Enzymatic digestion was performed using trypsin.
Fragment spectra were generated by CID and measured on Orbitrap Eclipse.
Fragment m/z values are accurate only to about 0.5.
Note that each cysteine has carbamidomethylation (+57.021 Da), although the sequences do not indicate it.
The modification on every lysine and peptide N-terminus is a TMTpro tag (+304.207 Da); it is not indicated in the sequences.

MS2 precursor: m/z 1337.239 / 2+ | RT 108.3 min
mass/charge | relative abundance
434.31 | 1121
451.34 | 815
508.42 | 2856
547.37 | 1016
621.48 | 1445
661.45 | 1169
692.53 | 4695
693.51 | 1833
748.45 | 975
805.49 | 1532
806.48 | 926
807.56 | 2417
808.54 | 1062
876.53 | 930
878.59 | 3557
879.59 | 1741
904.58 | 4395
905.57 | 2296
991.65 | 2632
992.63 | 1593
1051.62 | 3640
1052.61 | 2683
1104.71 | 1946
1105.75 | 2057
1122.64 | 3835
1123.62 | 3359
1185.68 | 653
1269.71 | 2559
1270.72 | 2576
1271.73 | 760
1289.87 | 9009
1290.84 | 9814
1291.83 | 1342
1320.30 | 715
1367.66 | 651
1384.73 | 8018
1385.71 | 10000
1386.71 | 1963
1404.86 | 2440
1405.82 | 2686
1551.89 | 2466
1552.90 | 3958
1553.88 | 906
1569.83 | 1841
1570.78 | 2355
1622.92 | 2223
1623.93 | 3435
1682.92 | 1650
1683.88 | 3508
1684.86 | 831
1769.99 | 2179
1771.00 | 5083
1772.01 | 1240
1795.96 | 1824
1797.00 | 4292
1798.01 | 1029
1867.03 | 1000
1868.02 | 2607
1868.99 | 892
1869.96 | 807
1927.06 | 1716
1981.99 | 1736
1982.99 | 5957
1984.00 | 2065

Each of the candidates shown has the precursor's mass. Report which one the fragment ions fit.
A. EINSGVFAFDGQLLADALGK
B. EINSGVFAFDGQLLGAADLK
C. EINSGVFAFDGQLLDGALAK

Answer: A
Matched b and y ion counts: 29 for A, 23 for B and 23 for C.

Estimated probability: 99%
Ion assignments:
434.31  b1
451.34  y1
508.42  y2
547.37  b2
621.48  y3
661.45  b3
692.53  y4
693.51  y4 iso1
748.45  b4
805.49  b5
806.48  b5 iso1
807.56  y5
808.54  y5 iso1
876.53  a6
878.59  y6
879.59  y6 iso1
904.58  b6
905.57  b6 iso1
991.65  y7
992.63  y7 iso1
1051.62  b7
1052.61  b7 iso1
1104.71  y8
1105.75  b8-NH3
1122.64  b8
1123.62  b8 iso1
1269.71  b9
1270.72  b9 iso1
1289.87  y10
1367.66  b10-NH3
1384.73  b10
1404.86  y11
1405.82  y11 iso1
1551.89  y12
1569.83  b12
1622.92  y13
1682.92  b13
1769.99  y14
1795.96  b14
1867.03  b15
1981.99  b16